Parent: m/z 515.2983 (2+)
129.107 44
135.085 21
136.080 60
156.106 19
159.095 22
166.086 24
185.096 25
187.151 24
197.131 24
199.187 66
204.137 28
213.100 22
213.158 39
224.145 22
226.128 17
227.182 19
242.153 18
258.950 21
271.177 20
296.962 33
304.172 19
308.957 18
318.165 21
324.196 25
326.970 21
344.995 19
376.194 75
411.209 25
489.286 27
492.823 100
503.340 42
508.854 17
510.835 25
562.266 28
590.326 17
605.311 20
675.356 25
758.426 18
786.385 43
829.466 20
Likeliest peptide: IIQLWGDGK
Est. probability: 99%
Modified residues: none
Precursor mass error: +16.1 ppm
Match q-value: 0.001
Neutral mass: 1028.582 Da
Stretches of unproven order: G6-D7, G8-K9
Identified fragments:
129.107 44 y1-H2O
135.085 21 unassigned
136.080 60 unassigned
156.106 19 unassigned
159.095 22 W immonium
166.086 24 unassigned
185.096 25 unassigned
187.151 24 unassigned
197.131 24 unassigned
199.187 66 a2
204.137 28 y2
213.100 22 unassigned
213.158 39 unassigned
224.145 22 unassigned
226.128 17 unassigned
227.182 19 b2
242.153 18 unassigned
258.950 21 unassigned
271.177 20 unassigned
296.962 33 unassigned
304.172 19 unassigned
308.957 18 unassigned
318.165 21 unassigned
324.196 25 unassigned
326.970 21 unassigned
344.995 19 unassigned
376.194 75 y4
411.209 25 unassigned
489.286 27 unassigned
492.823 100 unassigned
503.340 42 unassigned
508.854 17 unassigned
510.835 25 unassigned
562.266 28 y5
590.326 17 unassigned
605.311 20 unassigned
675.356 25 y6
758.426 18 unassigned
786.385 43 y7-NH3
829.466 20 unassigned

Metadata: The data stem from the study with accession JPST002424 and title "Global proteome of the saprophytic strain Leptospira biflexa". The sample: organism: Leptospira biflexa; strain: serovar Patoc strain Patoc 1 (Paris); fraction: gel section 9. Enzyme: trypsin. Measurements were performed with Q Exactive as the instrument.